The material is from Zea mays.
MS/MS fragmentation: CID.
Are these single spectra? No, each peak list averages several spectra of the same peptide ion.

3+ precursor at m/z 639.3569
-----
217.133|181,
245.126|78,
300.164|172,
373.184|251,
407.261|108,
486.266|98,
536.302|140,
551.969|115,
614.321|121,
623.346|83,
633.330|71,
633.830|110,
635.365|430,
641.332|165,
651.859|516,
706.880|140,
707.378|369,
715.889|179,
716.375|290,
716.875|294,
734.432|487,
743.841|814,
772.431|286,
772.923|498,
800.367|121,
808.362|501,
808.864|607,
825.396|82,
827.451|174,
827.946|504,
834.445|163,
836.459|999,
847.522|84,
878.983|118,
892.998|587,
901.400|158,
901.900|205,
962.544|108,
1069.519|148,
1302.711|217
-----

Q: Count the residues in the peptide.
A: Its length is 16 residues.

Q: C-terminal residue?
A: That is lysine (K).

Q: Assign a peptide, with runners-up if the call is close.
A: {"MLQIQPDKDIVVEFIK": "99%"}

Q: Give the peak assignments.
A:
- a2, 217.133
- b2, 245.126
- b3, 373.184
- y3, 407.261
- b4, 486.266
- y4, 536.302
- b5, 614.321
- y5, 635.365
- b11++, 641.332
- y11++, 651.859
- y12-H2O++, 706.880
- y12-NH3++, 707.378
- y12++, 715.889
- y6, 734.432
- y13++, 772.431
- y13++ isotope, 772.923
- y14-H2O++, 827.451
- y14-NH3++, 827.946
- y14++, 836.459
- y7, 847.522
- y15++, 892.998
- y8, 962.544
- b9, 1069.519
- y11, 1302.711

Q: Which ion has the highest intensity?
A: Peak at m/z 836.459, assigned y14++: the last 14 residues (QIQPDKDIVVEFIK), charge 2+.

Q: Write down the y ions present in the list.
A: y3, y4, y5, y6, y7, y8, y11, y12, y13, y14 and y15.